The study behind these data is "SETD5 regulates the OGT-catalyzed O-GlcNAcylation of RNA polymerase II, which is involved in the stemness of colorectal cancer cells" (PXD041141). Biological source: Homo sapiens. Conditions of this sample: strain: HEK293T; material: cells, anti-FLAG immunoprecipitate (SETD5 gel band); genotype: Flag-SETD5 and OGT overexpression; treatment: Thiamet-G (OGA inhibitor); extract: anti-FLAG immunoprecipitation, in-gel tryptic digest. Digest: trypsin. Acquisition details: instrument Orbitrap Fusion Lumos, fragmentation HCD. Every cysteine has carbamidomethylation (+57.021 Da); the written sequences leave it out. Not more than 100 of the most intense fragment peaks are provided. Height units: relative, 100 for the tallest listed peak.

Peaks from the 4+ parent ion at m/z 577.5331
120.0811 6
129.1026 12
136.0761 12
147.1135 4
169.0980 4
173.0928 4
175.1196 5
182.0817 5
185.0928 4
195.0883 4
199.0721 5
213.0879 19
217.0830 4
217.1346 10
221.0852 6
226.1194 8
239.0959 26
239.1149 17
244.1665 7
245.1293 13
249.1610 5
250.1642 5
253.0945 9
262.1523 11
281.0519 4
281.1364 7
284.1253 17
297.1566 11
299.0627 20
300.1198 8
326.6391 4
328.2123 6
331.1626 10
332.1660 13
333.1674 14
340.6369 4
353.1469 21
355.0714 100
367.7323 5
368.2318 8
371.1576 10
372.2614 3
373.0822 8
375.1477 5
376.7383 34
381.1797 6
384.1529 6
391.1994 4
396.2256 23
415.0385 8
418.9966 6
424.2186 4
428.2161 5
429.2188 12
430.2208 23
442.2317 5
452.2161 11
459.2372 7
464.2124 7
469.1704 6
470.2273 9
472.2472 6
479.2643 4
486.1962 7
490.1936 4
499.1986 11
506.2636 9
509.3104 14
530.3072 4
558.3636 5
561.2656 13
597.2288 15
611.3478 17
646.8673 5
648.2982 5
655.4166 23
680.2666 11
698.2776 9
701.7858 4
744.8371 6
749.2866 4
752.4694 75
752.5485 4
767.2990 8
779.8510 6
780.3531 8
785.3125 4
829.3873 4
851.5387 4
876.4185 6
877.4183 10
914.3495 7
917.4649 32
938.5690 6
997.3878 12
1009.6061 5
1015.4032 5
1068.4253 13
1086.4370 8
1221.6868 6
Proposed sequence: DHTDQTSETAPDASVPPSVKPK (99%)
Calculated monoisotopic mass: 2306.1026 Da
Mass error: +0.3 ppm
Bond coverage: 17 of 21
Source protein: (E3-independent) E2 ubiquitin-conjugating enzyme (UBE2O, Q9C0C9)
Position in protein: 1214-1235
Observed mass: 2306.103 Da
What each peak is: 129.1026 = y(1)-H2O+ | 147.1135 = y(1)+ | 244.1665 = y(2)+ | 253.0945 = b(2)+ | 284.1253 = int. APD | 328.2123 = y(6)++ | 340.6369 = b(6)-H2O++ | 367.7323 = y(7)-H2O++ | 371.1576 = int. PDAS | 372.2614 = y(3)+ | 376.7383 = y(7)++ | 384.1529 = b(7)-H2O++ | 469.1704 = b(4)+ | 470.2273 = int. PDASV | 499.1986 = b(9)-H2O++ | 509.3104 = int. PPSVK | 558.3636 = y(5)+ | 597.2288 = b(5)+ | 611.3478 = y(12)++ | 646.8673 = y(13)++ | 655.4166 = y(6)+ | 680.2666 = b(6)-H2O+ | 698.2776 = b(6)+ | 752.4694 = y(7)+ | 767.2990 = b(7)-H2O+ | 785.3125 = b(7)+ | 851.5387 = y(8)+ | 914.3495 = b(8)+ | 938.5690 = y(9)+ | 997.3878 = b(9)-H2O+ | 1009.6061 = y(10)+ | 1015.4032 = b(9)+ | 1068.4253 = b(10)-H2O+ | 1086.4370 = b(10)+ | 1221.6868 = y(12)+